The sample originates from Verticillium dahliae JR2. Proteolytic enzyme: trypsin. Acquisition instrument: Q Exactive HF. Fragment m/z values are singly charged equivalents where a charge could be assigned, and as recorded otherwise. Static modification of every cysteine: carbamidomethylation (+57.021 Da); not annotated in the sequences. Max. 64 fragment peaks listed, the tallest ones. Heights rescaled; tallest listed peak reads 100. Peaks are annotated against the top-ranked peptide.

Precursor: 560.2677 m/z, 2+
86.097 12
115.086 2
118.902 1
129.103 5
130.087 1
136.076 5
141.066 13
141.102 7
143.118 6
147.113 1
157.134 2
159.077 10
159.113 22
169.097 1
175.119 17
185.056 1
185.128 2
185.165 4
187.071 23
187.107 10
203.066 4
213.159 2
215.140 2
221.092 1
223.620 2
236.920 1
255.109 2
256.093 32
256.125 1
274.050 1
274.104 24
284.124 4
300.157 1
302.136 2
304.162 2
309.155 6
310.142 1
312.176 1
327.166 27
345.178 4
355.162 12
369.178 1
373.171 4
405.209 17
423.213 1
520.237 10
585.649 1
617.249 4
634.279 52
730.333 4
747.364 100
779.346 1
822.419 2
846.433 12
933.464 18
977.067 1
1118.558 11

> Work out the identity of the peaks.
imm L/I 86.097
a2 159.077
internal SV-CO 159.113
internal SV-H2O 169.097
y1 175.119
internal DS-H2O 185.056
internal VL-CO 185.165
b2 187.071
internal SV 187.107
internal DS 203.066
internal VL 213.159
b3-H2O 256.093
b3 274.104
internal DSV-H2O 284.124
internal DSV 302.136
y2 304.162
a4 345.178
b4-H2O 355.162
b4 373.171
y3 405.209
y4 520.237
y5-NH3 617.249
y5 634.279
y6-NH3 730.333
y6 747.364
y7 846.433
y8 933.464

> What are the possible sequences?
ADSVLNDTER
Confidence: very strong, 99%

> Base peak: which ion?
m/z 747.364: y6, the last 6 residues (LNDTER), charge 1+.

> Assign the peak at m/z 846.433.
The signal at m/z 846.433 is annotated y7: the last 7 residues (VLNDTER), charge 1+.

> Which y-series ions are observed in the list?
y1, y2, y3, y4, y5, y6, y7 and y8.